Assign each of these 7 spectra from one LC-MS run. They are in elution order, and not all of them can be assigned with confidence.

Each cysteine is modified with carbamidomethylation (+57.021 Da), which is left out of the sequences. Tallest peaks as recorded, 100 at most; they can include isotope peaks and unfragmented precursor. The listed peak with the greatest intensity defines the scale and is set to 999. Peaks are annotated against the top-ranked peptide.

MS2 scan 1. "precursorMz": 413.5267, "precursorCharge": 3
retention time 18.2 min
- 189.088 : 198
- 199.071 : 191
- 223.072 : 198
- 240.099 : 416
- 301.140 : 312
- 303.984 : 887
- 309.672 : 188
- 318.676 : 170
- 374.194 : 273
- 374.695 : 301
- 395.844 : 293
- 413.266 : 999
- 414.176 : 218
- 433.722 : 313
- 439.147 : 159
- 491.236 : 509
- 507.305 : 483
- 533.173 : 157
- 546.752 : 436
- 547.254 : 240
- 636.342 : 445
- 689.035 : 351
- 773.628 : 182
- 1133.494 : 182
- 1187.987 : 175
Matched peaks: b2-H2O 240.099; y5-H2O++ 309.672; y5++ 318.676; y6-H2O++ 374.194; y7++ 433.722; y8++ 491.236; y4 507.305; y9-NH3++ 546.752; y9-NH3++ iso1 547.254; y5 636.342
Proposed sequence: EQDTEEGFRK (0.90)
Formula: C51H79N15O21
Theoretical neutral mass: 1237.5575 Da
Error: +0.6 ppm
Intensity explained: 42%
Species: Danio rerio

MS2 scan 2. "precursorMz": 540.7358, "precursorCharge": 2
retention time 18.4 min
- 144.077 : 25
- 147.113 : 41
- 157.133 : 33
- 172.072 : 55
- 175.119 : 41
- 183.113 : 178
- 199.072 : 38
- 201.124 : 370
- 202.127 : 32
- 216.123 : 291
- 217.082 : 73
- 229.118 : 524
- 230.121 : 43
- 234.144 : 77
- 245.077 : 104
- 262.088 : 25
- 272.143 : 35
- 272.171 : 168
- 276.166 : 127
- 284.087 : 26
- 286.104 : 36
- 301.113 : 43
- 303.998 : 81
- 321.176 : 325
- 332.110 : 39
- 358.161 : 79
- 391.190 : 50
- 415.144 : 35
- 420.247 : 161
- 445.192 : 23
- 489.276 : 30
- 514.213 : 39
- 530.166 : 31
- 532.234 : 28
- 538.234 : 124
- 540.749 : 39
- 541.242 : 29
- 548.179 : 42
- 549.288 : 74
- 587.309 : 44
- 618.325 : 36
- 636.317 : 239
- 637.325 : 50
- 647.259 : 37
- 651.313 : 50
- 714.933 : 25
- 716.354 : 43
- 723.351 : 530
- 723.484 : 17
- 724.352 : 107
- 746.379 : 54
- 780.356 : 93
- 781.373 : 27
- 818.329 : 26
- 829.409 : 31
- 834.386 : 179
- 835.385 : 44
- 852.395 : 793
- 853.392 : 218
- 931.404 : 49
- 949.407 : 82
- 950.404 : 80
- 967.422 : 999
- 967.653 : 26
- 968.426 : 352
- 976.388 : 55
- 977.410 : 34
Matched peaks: a2 144.077; b2 172.072; y1 175.119; y2 276.166; b3-NH3 284.087; b3 301.113; y3 391.190; y4 538.234; y5 651.313; y6-CH4SO 716.354; y6 780.356
Proposed sequence: NGEEIM(ox)DTR (0.90)
Formula: C41H69N13O19S
Theoretical neutral mass: 1079.4553 Da
Error: +1.6 ppm
Intensity explained: 9%
Species: Danio rerio

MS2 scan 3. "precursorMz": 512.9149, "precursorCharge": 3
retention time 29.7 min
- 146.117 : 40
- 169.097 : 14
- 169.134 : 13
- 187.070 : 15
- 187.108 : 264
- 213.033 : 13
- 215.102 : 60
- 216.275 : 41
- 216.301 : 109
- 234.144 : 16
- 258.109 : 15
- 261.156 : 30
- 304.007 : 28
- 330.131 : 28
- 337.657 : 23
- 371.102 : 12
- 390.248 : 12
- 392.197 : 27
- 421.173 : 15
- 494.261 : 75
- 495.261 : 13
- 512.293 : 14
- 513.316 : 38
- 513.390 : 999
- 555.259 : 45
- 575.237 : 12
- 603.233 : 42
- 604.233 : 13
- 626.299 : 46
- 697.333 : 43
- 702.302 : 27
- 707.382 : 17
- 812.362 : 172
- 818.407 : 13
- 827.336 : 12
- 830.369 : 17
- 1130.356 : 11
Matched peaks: y2 234.144; y4 494.261; y4 iso1 495.261; a5 575.237; b5 603.233; b5 iso1 604.233; b6 702.302; y6 707.382; b7-H2O 812.362; y7-NH3 818.407; b7 830.369
Proposed sequence: DSRDEVQNVPYSK (0.90)
Formula: C64H101N19O25
Theoretical neutral mass: 1535.7216 Da
Error: +0.8 ppm
Intensity explained: 17%
Species: Danio rerio

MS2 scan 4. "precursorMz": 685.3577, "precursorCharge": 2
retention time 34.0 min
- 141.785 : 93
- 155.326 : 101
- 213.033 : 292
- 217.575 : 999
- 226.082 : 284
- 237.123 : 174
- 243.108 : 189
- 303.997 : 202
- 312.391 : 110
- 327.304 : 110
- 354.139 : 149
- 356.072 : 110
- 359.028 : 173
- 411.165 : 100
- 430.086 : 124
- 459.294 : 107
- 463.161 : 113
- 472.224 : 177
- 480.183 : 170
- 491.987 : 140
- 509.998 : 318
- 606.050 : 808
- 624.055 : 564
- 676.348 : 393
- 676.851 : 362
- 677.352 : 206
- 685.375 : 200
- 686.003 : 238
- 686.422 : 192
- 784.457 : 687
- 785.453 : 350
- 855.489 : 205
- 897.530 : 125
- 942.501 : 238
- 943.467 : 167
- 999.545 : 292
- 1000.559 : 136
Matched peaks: b2-NH3 226.082; b2 243.108; b3-NH3 354.139; b4-NH3 411.165; y4 459.294; precursor-H2O++ 676.348; precursor-H2O++ iso1 676.851; precursor-H2O++ iso2 677.352; y7 784.457; y8 855.489; y10 999.545
Proposed sequence: QNQGSAPEVQALK (0.90)
Formula: C57H96N18O21
Theoretical neutral mass: 1368.6997 Da
Error: +0.8 ppm
Intensity explained: 32%
Species: Danio rerio

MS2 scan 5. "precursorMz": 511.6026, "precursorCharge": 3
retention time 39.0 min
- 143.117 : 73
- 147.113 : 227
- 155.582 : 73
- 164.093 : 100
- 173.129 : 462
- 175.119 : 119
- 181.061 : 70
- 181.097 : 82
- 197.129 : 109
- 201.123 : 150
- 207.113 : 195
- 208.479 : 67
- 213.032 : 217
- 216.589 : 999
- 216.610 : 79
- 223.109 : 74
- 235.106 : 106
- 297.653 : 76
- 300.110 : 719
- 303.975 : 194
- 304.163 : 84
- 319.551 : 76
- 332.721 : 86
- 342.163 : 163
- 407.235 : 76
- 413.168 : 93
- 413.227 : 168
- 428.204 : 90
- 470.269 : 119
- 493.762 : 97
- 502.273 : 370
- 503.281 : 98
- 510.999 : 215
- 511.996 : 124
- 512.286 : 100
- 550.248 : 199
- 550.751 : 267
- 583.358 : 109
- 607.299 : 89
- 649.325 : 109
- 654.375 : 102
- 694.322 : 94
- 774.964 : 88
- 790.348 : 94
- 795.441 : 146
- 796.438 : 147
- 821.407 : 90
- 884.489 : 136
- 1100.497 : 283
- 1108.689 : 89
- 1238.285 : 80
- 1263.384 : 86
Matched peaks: y1 147.113; b7++ 407.235; b4 470.269; y6 550.248; b5 583.358; y7 649.325; b7-H2O 795.441; b7-H2O iso1 796.438; y9 821.407; b8 884.489
Proposed sequence: RLAELETAVGSGSDK (0.90)
Formula: C63H109N19O25
Theoretical neutral mass: 1531.7842 Da
Error: +1.2 ppm
Intensity explained: 16%
Species: Danio rerio

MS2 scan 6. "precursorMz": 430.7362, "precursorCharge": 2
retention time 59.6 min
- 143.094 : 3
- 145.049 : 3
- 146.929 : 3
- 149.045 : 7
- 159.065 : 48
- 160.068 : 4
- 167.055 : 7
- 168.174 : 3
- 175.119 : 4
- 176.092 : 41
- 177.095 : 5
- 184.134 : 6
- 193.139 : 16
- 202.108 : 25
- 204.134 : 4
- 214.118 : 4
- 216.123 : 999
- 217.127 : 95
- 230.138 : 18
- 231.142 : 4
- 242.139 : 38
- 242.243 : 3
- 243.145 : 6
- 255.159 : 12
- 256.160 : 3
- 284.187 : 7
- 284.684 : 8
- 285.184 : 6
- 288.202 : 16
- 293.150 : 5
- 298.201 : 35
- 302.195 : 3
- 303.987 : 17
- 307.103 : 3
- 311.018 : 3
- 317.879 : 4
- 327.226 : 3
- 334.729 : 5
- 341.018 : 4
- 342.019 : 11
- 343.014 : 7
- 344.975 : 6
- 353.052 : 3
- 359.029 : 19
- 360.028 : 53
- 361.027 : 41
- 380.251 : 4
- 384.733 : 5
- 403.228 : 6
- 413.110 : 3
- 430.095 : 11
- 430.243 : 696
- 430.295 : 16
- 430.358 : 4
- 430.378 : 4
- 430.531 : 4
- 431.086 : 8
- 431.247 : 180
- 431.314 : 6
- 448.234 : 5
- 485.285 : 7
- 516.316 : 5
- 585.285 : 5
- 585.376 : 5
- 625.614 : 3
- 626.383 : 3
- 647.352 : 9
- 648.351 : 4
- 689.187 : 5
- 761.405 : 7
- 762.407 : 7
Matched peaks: y1 175.119; b2 214.118; y2 288.202; y3 403.228; y4 516.316; y5 647.352; y5 iso1 648.351; y6 761.405
Proposed sequence: VNMLDLR (0.60)

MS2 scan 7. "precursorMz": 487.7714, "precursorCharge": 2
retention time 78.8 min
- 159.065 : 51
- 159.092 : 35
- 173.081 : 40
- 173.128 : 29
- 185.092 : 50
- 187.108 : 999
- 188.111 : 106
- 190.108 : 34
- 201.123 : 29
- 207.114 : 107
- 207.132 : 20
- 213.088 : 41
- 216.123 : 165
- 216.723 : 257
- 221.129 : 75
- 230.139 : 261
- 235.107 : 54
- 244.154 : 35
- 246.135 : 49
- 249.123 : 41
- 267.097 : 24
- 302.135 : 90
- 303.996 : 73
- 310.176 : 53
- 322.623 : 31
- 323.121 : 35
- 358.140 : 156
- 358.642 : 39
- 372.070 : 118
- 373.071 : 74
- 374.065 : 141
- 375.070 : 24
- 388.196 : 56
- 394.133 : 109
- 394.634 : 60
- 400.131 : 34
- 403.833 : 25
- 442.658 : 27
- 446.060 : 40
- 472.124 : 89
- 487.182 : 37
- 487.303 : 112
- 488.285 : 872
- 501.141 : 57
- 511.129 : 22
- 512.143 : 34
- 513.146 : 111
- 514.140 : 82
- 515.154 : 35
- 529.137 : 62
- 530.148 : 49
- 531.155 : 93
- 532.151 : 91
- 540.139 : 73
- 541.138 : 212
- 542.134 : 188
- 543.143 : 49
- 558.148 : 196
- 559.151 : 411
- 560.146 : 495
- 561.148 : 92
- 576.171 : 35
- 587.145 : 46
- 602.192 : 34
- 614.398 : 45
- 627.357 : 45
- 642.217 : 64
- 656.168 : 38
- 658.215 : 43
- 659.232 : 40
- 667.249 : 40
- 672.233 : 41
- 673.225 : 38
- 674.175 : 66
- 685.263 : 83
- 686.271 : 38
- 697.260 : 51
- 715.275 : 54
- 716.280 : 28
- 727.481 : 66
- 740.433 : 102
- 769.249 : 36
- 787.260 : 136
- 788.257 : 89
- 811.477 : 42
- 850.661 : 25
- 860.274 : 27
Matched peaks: a2 207.114; b2 235.107; y2 310.176; y5 627.357; y6 740.433; y7 811.477
Proposed sequence: YALGLFYK (0.90)
Formula: C50H71N9O11
Theoretical neutral mass: 973.5273 Da
Error: +1.0 ppm
Intensity explained: 5%
Species: Danio rerio

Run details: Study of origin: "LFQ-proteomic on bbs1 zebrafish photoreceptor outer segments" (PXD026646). Organism of origin: Danio rerio. The sample: material: photoreceptor outer segments (retina); genotype: bbs1 knockout; time: adult, 5 months; extract: sucrose gradient enriched outer segments. Proteins were cut into peptides with trypsin. Precursors were fragmented using HCD; instrument: Q Exactive HF.